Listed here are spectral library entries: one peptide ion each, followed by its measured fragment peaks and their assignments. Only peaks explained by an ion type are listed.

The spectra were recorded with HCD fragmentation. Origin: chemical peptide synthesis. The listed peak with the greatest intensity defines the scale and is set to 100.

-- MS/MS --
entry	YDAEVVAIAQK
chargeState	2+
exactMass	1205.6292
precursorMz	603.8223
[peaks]
m/z=129.102 | abundance=2 | annotation=y1-H2O
m/z=130.086 | abundance=2 | annotation=y1-NH3
m/z=136.076 | abundance=51 | annotation=immonium Y
m/z=147.113 | abundance=7 | annotation=y1
m/z=173.092 | abundance=4 | annotation=internal AE-CO
m/z=187.072 | abundance=2 | annotation=internal DA
m/z=201.087 | abundance=17 | annotation=internal AE
m/z=251.103 | abundance=35 | annotation=a2
m/z=257.162 | abundance=2 | annotation=y2-H2O
m/z=258.145 | abundance=3 | annotation=y2-NH3
m/z=275.171 | abundance=8 | annotation=y2
m/z=279.098 | abundance=90 | annotation=b2
m/z=300.156 | abundance=10 | annotation=internal AEV
m/z=316.114 | abundance=10 | annotation=internal DAE
m/z=346.209 | abundance=31 | annotation=y3
m/z=350.135 | abundance=35 | annotation=b3
m/z=364.736 | abundance=2 | annotation=y7^2+
m/z=399.225 | abundance=4 | annotation=internal AEVV
m/z=415.183 | abundance=13 | annotation=internal DAEV
m/z=451.182 | abundance=9 | annotation=a4
m/z=459.293 | abundance=19 | annotation=y4
m/z=461.166 | abundance=10 | annotation=b4-H2O
m/z=464.777 | abundance=2 | annotation=y9^2+
m/z=479.177 | abundance=33 | annotation=b4
m/z=530.331 | abundance=50 | annotation=y5
m/z=550.251 | abundance=8 | annotation=a5
m/z=560.234 | abundance=5 | annotation=b5-H2O
m/z=578.246 | abundance=21 | annotation=b5
m/z=594.817 | abundance=5 | annotation=prec-H2O^2+
m/z=595.313 | abundance=5 | annotation=prec-NH3^2+
m/z=629.398 | abundance=100 | annotation=y6
m/z=677.314 | abundance=6 | annotation=b6
m/z=728.467 | abundance=77 | annotation=y7
m/z=748.351 | abundance=5 | annotation=b7
m/z=839.501 | abundance=2 | annotation=y8-H2O
m/z=857.510 | abundance=42 | annotation=y8
m/z=861.431 | abundance=3 | annotation=b8
m/z=910.534 | abundance=2 | annotation=y9-H2O
m/z=911.531 | abundance=2 | annotation=y9-H2O 13C
m/z=928.547 | abundance=84 | annotation=y9
m/z=1043.574 | abundance=28 | annotation=y10
Estimated probability: 0.99

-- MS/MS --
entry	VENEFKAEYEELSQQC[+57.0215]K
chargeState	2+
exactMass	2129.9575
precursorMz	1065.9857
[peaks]
m/z=102.055 | abundance=11 | annotation=immonium E
m/z=120.081 | abundance=17 | annotation=immonium F
m/z=129.102 | abundance=100 | annotation=y1-H2O
m/z=130.086 | abundance=13 | annotation=y1-NH3
m/z=133.043 | abundance=11 | annotation=immonium C(cam)
m/z=136.076 | abundance=14 | annotation=immonium Y
m/z=147.113 | abundance=22 | annotation=y1
m/z=201.123 | abundance=49 | annotation=a2
m/z=216.098 | abundance=49 | annotation=internal SQ
m/z=226.082 | abundance=50 | annotation=internal EN-H2O
m/z=229.118 | abundance=74 | annotation=b2
m/z=244.093 | abundance=88 | annotation=internal EN
m/z=257.124 | abundance=12 | annotation=internal QQ
m/z=259.090 | abundance=17 | annotation=internal EE
m/z=276.170 | abundance=29 | annotation=internal FK
m/z=289.096 | abundance=15 | annotation=internal QC[+57.0215]
m/z=289.133 | abundance=16 | annotation=y2-H2O
m/z=290.117 | abundance=17 | annotation=y2-NH3
m/z=293.114 | abundance=22 | annotation=internal EY
m/z=307.143 | abundance=93 | annotation=y2
m/z=311.170 | abundance=13 | annotation=internal KAE-H2O
m/z=329.180 | abundance=14 | annotation=internal KAE
m/z=343.161 | abundance=59 | annotation=b3
m/z=344.155 | abundance=14 | annotation=internal SQQ
m/z=391.162 | abundance=32 | annotation=internal NEF
m/z=404.144 | abundance=11 | annotation=internal EYE-H2O
m/z=417.193 | abundance=43 | annotation=y3-H2O
m/z=418.175 | abundance=71 | annotation=y3-NH3
m/z=422.154 | abundance=26 | annotation=internal EYE
m/z=435.202 | abundance=23 | annotation=y3
m/z=444.207 | abundance=17 | annotation=a4
m/z=472.203 | abundance=46 | annotation=b4
m/z=545.250 | abundance=17 | annotation=y4-H2O
m/z=546.233 | abundance=34 | annotation=y4-NH3
m/z=563.258 | abundance=13 | annotation=y4
m/z=591.278 | abundance=11 | annotation=a5
m/z=619.273 | abundance=11 | annotation=b5
m/z=633.262 | abundance=16 | annotation=y5-NH3
m/z=650.293 | abundance=63 | annotation=y5
m/z=763.376 | abundance=23 | annotation=y6
m/z=800.388 | abundance=13 | annotation=b7-H2O
m/z=818.408 | abundance=21 | annotation=b7
m/z=892.419 | abundance=13 | annotation=y7
m/z=947.449 | abundance=11 | annotation=b8
m/z=1021.458 | abundance=11 | annotation=y8
m/z=1184.532 | abundance=14 | annotation=y9
m/z=1313.564 | abundance=10 | annotation=y10
m/z=1384.597 | abundance=16 | annotation=y11
Estimated probability: 0.99

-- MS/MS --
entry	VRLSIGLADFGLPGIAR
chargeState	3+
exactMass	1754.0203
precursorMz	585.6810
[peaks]
m/z=120.081 | abundance=22 | annotation=b2-NH3^2+
m/z=143.118 | abundance=3 | annotation=internal IG-CO
m/z=155.081 | abundance=2 | annotation=internal PG
m/z=171.113 | abundance=3 | annotation=internal IG
m/z=175.119 | abundance=5 | annotation=y1
m/z=187.071 | abundance=2 | annotation=internal AD
m/z=205.097 | abundance=2 | annotation=internal FG
m/z=235.108 | abundance=4 | annotation=internal DF-CO
m/z=239.149 | abundance=1 | annotation=b2-NH3
m/z=242.151 | abundance=1 | annotation=internal GLA
m/z=246.155 | abundance=2 | annotation=y2
m/z=257.161 | abundance=26 | annotation=y5^2+
m/z=263.103 | abundance=2 | annotation=internal DF
m/z=268.166 | abundance=2 | annotation=internal GLP
m/z=313.702 | abundance=2 | annotation=b6^2+
m/z=320.124 | abundance=4 | annotation=internal DFG
m/z=339.203 | abundance=2 | annotation=internal PGIA
m/z=357.175 | abundance=2 | annotation=internal GLAD
m/z=359.240 | abundance=2 | annotation=y3
m/z=370.244 | abundance=3 | annotation=b7^2+
m/z=391.159 | abundance=1 | annotation=internal ADFG
m/z=405.765 | abundance=1 | annotation=b8^2+
m/z=416.262 | abundance=11 | annotation=y4
m/z=456.292 | abundance=2 | annotation=b4
m/z=463.278 | abundance=3 | annotation=b9^2+
m/z=496.288 | abundance=6 | annotation=y5-NH3
m/z=513.314 | abundance=100 | annotation=y5
m/z=541.381 | abundance=2 | annotation=a5
m/z=556.311 | abundance=1 | annotation=b11-H2O^2+
m/z=565.322 | abundance=1 | annotation=b11^2+
m/z=569.378 | abundance=4 | annotation=b5
m/z=626.398 | abundance=26 | annotation=b6
m/z=683.420 | abundance=37 | annotation=y7
m/z=711.488 | abundance=6 | annotation=a7
m/z=739.483 | abundance=16 | annotation=b7
m/z=782.527 | abundance=3 | annotation=a8
m/z=810.521 | abundance=8 | annotation=b8
m/z=830.488 | abundance=11 | annotation=y8
m/z=925.547 | abundance=35 | annotation=b9
m/z=945.515 | abundance=10 | annotation=y9
m/z=1016.552 | abundance=4 | annotation=y10
m/z=1072.612 | abundance=1 | annotation=b10
m/z=1101.636 | abundance=2 | annotation=a11
m/z=1111.626 | abundance=3 | annotation=b11-H2O
m/z=1129.637 | abundance=26 | annotation=b11
m/z=1214.727 | abundance=5 | annotation=a12
m/z=1242.717 | abundance=5 | annotation=b12
Estimated probability: 0.99